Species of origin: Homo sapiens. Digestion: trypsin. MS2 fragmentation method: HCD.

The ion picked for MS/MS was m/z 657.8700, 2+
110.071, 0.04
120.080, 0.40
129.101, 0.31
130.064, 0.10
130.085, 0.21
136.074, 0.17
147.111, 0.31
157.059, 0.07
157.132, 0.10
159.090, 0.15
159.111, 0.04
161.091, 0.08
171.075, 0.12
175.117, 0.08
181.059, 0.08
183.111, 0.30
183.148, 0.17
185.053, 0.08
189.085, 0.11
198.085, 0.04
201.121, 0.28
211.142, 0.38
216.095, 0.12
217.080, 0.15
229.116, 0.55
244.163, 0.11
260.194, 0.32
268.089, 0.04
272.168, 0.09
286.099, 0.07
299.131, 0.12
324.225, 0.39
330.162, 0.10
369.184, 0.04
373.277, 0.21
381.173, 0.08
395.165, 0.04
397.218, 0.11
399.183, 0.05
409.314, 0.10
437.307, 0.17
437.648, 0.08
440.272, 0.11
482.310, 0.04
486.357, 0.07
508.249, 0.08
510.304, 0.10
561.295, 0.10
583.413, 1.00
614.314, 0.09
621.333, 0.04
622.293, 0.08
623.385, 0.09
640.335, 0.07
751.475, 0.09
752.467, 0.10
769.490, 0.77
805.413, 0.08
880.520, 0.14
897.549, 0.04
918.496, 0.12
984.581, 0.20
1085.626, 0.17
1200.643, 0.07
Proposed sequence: LDTSQWPLLLK as its M+1 isotope
Match probability: 90%
Could also be: none close
Elemental formula: C62H100N14O17
Calculated monoisotopic mass: 1312.7391 Da
Bond coverage: 10 of 10
From protein: H/ACA ribonucleoprotein complex subunit DKC1 (DKC1, O60832)
Protein positions: 47-57
Annotation:
583.413  y5
769.490  y6
229.116  b2
324.225  int. PLL
211.142  int. PL
260.194  y2
129.101  y1-H2O
147.111  y1
201.121  a2
130.085  y1-NH3
373.277  y3
984.581  y8
437.307  int. PLLL
1085.626  y9
183.148  int. PL-CO
159.090  W immonium
217.080  int. DT
880.520  y7-NH3
216.095  int. SQ
171.075  int. TS-H2O
189.085  int. TS
397.218  int. WPL
330.162  b3
510.304  int. WPLL
752.467  y6-NH3
161.091  int. TS-CO
1200.643  y10
486.357  y4
399.183  b4-H2O
897.549  y7
198.085  int. SQ-H2O